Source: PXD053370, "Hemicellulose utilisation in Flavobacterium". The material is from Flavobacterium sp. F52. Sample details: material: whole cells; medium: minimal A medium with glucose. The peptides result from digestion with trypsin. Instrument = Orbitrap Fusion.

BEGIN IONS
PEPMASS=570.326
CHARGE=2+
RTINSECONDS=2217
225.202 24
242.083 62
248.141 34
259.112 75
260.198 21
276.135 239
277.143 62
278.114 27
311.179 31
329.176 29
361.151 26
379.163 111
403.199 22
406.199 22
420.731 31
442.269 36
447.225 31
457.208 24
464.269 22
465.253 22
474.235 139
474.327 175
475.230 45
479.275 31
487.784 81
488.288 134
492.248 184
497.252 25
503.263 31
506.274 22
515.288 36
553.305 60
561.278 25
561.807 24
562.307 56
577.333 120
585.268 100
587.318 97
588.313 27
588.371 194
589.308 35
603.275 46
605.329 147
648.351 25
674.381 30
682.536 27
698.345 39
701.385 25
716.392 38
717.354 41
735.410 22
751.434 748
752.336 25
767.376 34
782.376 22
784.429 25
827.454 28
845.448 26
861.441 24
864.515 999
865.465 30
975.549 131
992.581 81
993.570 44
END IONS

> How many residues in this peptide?
The peptide is 9 residues long.

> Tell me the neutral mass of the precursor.
Result 1138.637 Da; calc: (m/z − 1.00728) × 2.

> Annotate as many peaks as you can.
248.141 a2 | 259.112 b2-NH3 | 260.198 y2 | 276.135 b2 | 278.114 int. YN | 361.151 int. YNT-H2O | 379.163 int. YNT | 442.269 int. NTLI | 474.327 y4 | 487.784 y8-H2O(2+) | 488.288 y8-NH3(2+) | 492.248 int. IYNT | 561.807 parent-NH3(2+) | 588.371 y5 | 751.434 y6 | 767.376 b6 | 864.515 y7 | 975.549 b8-H2O | 992.581 y8

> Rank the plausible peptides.
  FQIYNTLIK, 99%

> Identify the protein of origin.
Periplasmic chaperone PpiD (NU08_1019, A0A444W388, Flavobacterium anhuiense), residues 160 to 168 (shared; other genes: 1).

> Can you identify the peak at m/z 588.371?
At m/z 588.371: y5, corresponding to the last 5 residues (NTLIK), charge 1+.

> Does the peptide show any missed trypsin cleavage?
Missed sites: 0.